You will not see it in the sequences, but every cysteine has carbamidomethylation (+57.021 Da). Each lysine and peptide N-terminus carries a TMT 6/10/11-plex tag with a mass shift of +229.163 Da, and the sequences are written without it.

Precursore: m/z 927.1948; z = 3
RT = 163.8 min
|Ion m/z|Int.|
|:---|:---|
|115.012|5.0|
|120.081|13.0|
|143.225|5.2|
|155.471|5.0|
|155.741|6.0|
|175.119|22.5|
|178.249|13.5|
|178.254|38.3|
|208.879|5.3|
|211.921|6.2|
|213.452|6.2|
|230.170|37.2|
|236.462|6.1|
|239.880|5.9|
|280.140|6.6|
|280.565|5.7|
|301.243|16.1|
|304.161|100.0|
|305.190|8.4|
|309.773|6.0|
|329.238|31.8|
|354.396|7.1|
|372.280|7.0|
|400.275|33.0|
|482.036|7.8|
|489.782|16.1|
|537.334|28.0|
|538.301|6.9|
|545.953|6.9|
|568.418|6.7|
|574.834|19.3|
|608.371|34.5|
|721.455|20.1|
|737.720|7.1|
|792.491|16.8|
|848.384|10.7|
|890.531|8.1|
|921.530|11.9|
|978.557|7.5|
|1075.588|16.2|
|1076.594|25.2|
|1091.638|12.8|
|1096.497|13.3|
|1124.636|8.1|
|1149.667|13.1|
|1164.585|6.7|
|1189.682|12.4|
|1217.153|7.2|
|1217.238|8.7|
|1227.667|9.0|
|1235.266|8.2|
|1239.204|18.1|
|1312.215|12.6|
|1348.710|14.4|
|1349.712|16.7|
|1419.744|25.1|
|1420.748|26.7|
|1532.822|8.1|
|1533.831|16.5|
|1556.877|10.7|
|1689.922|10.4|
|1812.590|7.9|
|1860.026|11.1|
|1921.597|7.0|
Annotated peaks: 175.12 (y(1)) | 304.16 (y(2)) | 1075.59 (y(7)) | 538.30 (y(7)++) | 1348.71 (y(9)) | 1419.74 (y(10)) | 1532.82 (y(11)) | 329.24 (b(1)) | 400.28 (b(2)) | 537.33 (b(3)) | 608.37 (b(4)) | 721.46 (b(5)) | 792.49 (b(6)) | 921.53 (b(7)) | 978.56 (b(8)) | 489.78 (b(8)++) | 1091.64 (b(9)) | 574.83 (b(10)++) | 1217.15 (y(21)-H2O++) | 301.24 (a(1)) | 372.28 (a(2)) | 280.14 (int AHA) | 230.17 (whole tag) | 1349.71 (y(9) M+1) | 1420.75 (y(10) M+1)
Matches:
#1 VAHALAEGLGVIACIGEKLDER | 90%
Chemical formula: C116[13C]8H209N31[15N]2O36S
Mass error: +5.7 ppm
Intensity explained: 58%
Bond coverage: 16 of 21
Observed mass: 2778.563 Da

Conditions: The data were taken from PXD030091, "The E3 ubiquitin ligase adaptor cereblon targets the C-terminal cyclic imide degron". Species in the dataset: Homo sapiens and Bos taurus. The protein sample was treated with trypsin for digestion. Spectra were acquired by HCD fragmentation; the instrument was Orbitrap Fusion Lumos.